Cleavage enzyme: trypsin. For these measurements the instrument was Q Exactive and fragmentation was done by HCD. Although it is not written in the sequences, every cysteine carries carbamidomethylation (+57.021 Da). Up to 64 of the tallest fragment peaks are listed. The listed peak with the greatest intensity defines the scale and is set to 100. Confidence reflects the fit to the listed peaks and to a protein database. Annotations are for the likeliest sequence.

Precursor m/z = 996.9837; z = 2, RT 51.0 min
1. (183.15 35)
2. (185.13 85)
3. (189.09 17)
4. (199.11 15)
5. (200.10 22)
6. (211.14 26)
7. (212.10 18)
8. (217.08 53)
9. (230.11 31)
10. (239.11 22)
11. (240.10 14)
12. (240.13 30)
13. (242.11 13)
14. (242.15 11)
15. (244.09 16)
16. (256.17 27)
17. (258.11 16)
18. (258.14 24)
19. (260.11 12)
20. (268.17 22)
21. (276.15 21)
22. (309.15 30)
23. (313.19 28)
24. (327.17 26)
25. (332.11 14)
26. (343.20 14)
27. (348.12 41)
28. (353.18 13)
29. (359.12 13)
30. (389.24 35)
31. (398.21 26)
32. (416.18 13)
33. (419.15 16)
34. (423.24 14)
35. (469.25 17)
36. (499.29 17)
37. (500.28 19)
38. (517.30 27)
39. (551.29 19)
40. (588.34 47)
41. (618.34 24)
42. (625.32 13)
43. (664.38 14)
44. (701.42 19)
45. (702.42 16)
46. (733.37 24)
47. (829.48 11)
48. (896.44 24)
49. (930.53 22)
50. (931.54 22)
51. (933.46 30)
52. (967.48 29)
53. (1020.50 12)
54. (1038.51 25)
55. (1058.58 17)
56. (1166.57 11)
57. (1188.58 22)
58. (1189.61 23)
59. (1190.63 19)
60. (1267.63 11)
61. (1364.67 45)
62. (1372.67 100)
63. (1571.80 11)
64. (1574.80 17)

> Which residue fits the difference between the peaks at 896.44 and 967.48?
That is a gap of 71.04, so it matches alanine (A) (residue mass 71.04).

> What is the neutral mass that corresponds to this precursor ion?
Evaluating 2 × (m/z − 1.00728) gives 1991.953 Da.

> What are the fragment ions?
517.30: y4, 618.34: y5, 733.37: y6, 896.44: y7, 967.48: y8, 1038.51: y9, 1166.57: y10, 1267.63: y11, 1364.67: y12, 1574.80: y14, 217.08: b2, 348.12: b3, 419.15: b4, 499.29: y4-18, 500.28: y4-17, 1020.50: y9-18, 189.09: a2, 309.15: internal-PTQ-18, 327.17: internal-PTQ

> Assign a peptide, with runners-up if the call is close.
TDMAPLPTQAAYDTEQLK - 98%